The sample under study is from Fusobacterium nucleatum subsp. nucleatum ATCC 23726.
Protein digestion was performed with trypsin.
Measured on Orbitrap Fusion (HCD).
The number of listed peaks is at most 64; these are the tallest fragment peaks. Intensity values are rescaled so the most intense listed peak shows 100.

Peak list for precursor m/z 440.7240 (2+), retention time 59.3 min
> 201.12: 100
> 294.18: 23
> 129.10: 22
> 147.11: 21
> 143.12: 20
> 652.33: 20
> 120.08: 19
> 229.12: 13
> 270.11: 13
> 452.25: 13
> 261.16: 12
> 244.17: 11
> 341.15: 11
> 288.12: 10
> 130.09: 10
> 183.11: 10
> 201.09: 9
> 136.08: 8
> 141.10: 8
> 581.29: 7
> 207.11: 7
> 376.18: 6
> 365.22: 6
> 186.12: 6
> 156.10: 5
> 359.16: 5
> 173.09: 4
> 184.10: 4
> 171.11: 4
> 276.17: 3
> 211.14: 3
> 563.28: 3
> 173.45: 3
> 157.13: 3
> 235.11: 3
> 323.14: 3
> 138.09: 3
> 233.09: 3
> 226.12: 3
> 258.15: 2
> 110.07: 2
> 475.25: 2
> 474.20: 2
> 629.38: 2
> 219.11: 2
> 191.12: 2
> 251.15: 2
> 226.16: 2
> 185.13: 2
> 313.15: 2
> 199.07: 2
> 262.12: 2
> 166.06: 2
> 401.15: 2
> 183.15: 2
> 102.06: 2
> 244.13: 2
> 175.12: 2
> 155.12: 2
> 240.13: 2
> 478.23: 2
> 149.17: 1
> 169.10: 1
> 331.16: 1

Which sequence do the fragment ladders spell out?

The precursor is at m/z 440.7240, its charge is 2+, and its neutral mass is 879.433 Da.

y ladder as read from the C-terminus, with water plus a proton (19.018) as the base:
y1 147.11: +128.09 = K
y2 294.18: +147.07 = F
y3 365.22: +71.04 = A
y4 452.25: +87.03 = S
y5 581.29: +129.04 = E
y6 652.33: +71.04 = A
Gap between the last y ion and the whole peptide (MH+): 228.11 = tentatively D + L/I, or E + V, or M + P, order unknown

The steps fix [228.11]AESAFK, where a mass stands for residues that they leave open.

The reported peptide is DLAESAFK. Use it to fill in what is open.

DL weighs 228.111, for the gap of 228.11.
Whole peptide: calculated 879.434 Da, measured 879.433.

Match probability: 0.99
Explained peaks:
immonium E 102.06
immonium F 120.08
y1-H2O 129.10
y1-NH3 130.09
y1 147.11
internal LA-CO 157.13
internal AE-CO 173.09
internal LA 185.13
internal AF-CO 191.12
internal AE 201.09
a2 201.12
internal AF 219.11
b2 229.12
internal AES-H2O 270.11
y2-H2O 276.17
internal AES 288.12
y2 294.18
internal AESA 359.16
y3 365.22
y4 452.25
y5-H2O 563.28
y5 581.29
y6 652.33